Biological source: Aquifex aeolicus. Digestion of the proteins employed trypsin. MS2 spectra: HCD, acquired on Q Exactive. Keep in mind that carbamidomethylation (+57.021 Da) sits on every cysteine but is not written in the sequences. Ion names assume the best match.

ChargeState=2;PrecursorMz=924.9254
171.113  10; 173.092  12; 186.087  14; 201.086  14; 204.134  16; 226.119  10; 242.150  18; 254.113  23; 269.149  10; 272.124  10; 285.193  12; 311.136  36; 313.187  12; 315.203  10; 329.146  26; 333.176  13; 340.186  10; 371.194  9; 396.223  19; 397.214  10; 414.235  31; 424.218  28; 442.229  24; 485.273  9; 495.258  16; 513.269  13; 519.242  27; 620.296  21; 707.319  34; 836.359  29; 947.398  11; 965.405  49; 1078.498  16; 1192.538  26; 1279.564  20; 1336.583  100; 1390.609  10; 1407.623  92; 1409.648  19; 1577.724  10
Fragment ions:
mz,ion
171.113,int GL
173.092,a2
201.086,b2
204.134,y2
242.150,int AGL
254.113,b3-18
272.124,b3
311.136,b4-18
313.187,int AAGL
329.146,b4
333.176,y3
414.235,a5
424.218,b5-18
442.229,b5
485.273,a6
495.258,b6-18
513.269,b6
519.242,y5
620.296,y6
707.319,y7
836.359,y8
947.398,y9-18
965.405,y9
1078.498,y10
1192.538,y11
1279.564,y12
1336.583,y13
1390.609,y14-17
1407.623,y14
1577.724,y16
Peptide: EAAGLAGSNIEESTGEEGK
Assignment confidence: 99%
Precursor mass error: -1.2 ppm; Backbone bonds with an ion: 15 of 18; Organism: Aquifex aeolicus